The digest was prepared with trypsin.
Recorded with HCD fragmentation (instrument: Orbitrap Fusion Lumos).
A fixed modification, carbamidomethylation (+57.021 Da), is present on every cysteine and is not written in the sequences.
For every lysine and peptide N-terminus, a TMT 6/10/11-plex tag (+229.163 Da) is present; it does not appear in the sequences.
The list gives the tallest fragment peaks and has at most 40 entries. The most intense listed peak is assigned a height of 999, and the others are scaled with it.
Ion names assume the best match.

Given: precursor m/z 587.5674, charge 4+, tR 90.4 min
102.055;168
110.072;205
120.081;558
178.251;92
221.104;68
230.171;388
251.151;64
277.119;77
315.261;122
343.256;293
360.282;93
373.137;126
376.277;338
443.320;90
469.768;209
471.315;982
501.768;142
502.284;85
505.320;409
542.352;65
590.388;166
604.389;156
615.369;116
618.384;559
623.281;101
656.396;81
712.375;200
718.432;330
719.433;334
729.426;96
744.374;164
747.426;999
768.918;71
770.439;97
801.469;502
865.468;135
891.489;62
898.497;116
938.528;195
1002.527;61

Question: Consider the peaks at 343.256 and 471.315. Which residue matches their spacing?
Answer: The spacing comes out at 128.059. That corresponds to glutamine (Q), residue mass 128.059.

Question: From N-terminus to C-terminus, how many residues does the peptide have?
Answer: 16 residues.

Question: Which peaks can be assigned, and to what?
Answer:
mz,ion
376.277,y(1) +K
505.320,y(2) +E
604.389,y(3) +V
718.432,y(4) +N
865.468,y(5) +M(ox)
1002.527,y(6) +H
501.768,y(6)++
744.374,y(11)++
343.256,b(1) +I
471.315,b(2) +Q
618.384,b(3) +F
747.426,b(4) +E
801.469,y(5)-CH4SO
938.528,y(6)-CH4SO
469.768,y(6)-CH4SO++
712.375,y(11)-CH4SO++
315.261,a(1)
443.320,a(2)
590.388,a(3)
719.433,a(4)
251.151,int. IH
277.119,int. FE
373.137,int. GAED
102.055,Imm-E
110.072,Imm-H
120.081,Imm-F
230.171,whole tag

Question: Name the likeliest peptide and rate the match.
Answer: IQFEIGAEDIHM(ox)NVEK, probability 99%

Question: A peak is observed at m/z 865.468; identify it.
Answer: Ion: y(5). m/z: 865.468. Corresponds to the last 5 residues (MNVEK), charge 1+.

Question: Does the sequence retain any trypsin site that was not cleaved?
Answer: Missed sites: 0.

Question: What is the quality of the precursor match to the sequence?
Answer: Error +4.7 ppm vs. calculated m/z 587.5647.

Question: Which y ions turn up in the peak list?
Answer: y1, y2, y3, y4, y5, y6 and y11.